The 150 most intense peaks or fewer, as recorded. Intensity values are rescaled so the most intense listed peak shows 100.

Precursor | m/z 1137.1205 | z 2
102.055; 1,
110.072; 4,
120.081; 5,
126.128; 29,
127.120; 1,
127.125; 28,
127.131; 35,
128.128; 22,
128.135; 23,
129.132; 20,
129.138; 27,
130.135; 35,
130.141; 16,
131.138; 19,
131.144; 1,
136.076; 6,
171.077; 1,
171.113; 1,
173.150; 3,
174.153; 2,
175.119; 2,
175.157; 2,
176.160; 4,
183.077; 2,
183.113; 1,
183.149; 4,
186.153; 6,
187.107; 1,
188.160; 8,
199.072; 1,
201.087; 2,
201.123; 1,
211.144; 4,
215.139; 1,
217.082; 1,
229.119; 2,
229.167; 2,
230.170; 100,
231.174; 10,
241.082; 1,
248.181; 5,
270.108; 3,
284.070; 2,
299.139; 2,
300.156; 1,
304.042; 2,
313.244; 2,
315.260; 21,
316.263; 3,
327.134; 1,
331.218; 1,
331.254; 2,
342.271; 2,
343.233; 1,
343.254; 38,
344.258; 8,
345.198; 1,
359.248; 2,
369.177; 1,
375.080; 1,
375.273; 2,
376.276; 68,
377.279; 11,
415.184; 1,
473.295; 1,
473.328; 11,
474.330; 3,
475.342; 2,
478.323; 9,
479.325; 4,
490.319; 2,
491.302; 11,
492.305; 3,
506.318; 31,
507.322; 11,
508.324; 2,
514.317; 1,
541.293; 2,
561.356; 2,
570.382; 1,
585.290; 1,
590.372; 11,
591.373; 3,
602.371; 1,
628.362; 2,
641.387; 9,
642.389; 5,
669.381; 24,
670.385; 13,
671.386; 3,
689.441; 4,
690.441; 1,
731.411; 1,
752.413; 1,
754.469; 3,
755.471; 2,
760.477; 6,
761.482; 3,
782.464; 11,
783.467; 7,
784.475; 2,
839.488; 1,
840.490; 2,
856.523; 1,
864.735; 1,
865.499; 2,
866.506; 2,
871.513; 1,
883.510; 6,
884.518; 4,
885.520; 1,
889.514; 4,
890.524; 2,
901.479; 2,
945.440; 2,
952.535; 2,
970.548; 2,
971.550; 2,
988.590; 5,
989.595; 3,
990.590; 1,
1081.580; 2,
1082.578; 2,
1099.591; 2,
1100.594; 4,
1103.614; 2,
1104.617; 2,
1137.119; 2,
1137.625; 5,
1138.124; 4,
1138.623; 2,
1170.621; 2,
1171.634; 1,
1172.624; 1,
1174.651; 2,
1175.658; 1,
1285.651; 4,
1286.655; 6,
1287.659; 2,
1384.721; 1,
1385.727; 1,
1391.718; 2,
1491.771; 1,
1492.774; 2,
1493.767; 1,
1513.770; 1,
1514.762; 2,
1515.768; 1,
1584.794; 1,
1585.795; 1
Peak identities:
y1 +K(tmt): 376.276
y2 +D: 491.302
y3 +V: 590.372
y4 +V: 689.441
y5 +A: 760.477
y6 +E: 889.514
y7 +V: 988.590
y8 +D: 1103.614
y9 +A: 1174.651
y12 +TSE: 1491.771
b1 +(tmt)-L: 343.254
b2 +Y: 506.318
b3 +Y: 669.381
b4 +L: 782.464
b5 +T: 883.510
b6 +S: 970.548
b7 +E: 1099.591
b8 +A: 1170.621
b9 +D: 1285.651
b10 +V: 1384.721
b11 +E: 1513.770
b12 +A: 1584.794
y1-17: 359.248
y2-18: 473.295
y6-18: 871.513
b5-18: 865.499
b6-18: 952.535
b7-18: 1081.580
a1: 315.260
a2: 478.323
a3: 641.387
a4: 754.469
parent^2: 1137.119
internal AV: 171.113
internal EA-18: 183.077
internal SE-18: 199.072
internal EA: 201.087
internal VE-28: 201.123
internal LT: 215.139
internal SE: 217.082
internal VE: 229.119
internal YY-28: 299.139
internal VEA: 300.156
internal YY: 327.134
internal EADV: 415.184
immonium E: 102.055
immonium Y: 136.076
tag ion: 230.170
tag reporter: 126.128
tag reporter: 127.120
tag reporter: 127.125
tag reporter: 127.131
tag reporter: 128.128
tag reporter: 128.135
tag reporter: 129.132
tag reporter: 129.138
tag reporter: 130.135
tag reporter: 130.141
tag reporter: 131.138
tag reporter: 131.144
tag ion iso1: 231.174
a1 iso1: 316.263
b1 iso1: 344.258
y1 iso1: 377.279
a2 iso1: 479.325
y2 iso1: 492.305
b2 iso1: 507.322
b2 iso2: 508.324
y3 iso1: 591.373
a3 iso1: 642.389
b3 iso1: 670.385
b3 iso2: 671.386
y4 iso1: 690.441
a4 iso1: 755.471
y5 iso1: 761.482
b4 iso1: 783.467
b4 iso2: 784.475
b5-18 iso1: 866.506
b5 iso1: 884.518
b5 iso2: 885.520
y6 iso1: 890.524
b6 iso1: 971.550
y7 iso1: 989.595
y7 iso2: 990.590
b7-18 iso1: 1082.578
y8 iso1: 1104.617
parent^2 iso1: 1137.625
parent^2 iso2: 1138.124
parent^2 iso3: 1138.623
b8 iso1: 1171.634
y9 iso1: 1175.658
b9 iso1: 1286.655
b9 iso2: 1287.659
b10 iso1: 1385.727
b12 iso1: 1585.795
Ranking:
#1 (tmt)-LYYLTSEADVEAVVDK(tmt): confident, 99%
Theoretical neutral mass: 2272.2244 Da; Matched intensity: 87%; Backbone bonds with an ion: 15 of 15; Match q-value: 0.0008; Source protein: AFG1-like ATPase (Afg1l, Q3V384); Residues: 294-309; Measured neutral mass: 2272.226 Da; Order not fixed by the main ion series: none

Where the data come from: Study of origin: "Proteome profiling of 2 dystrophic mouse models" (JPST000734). The sample was sourced from Mus musculus. Conditions of this sample: strain: C57BL/6 background; material: tibialis anterior muscle; health: mixed: healthy and Duchenne muscular dystrophy models; time: 80 weeks of age; multiplexed genotypes: wild type, mdx, mdx52 (3 mice each); fraction: IEF fraction 16. Proteolysis was carried out with trypsin. Spectra from Q Exactive, fragmentation method HCD.